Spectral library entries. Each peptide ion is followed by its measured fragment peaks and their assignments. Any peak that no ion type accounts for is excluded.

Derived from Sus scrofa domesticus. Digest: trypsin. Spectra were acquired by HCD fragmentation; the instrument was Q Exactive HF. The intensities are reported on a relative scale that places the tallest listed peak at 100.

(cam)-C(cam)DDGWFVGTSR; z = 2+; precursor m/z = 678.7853
120.081,45 imm(F)
133.044,8 imm(C(cam))
158.092,11 y1-NH3
159.092,23 imm(W)
175.119,52 y1
190.065,37 a1
262.150,14 y2
333.086,26 b2
402.209,8 y4-H2O
403.195,9 y4-NH3
420.221,85 y4
448.113,24 b3
505.136,30 b4
519.290,59 y5
663.216,11 a5
666.358,100 y6
691.214,9 b5
834.432,9 y7-H2O
838.279,8 b6
852.436,23 y7
909.458,49 y8
1024.487,42 y9
1139.511,17 y10
Estimated confidence: 0.90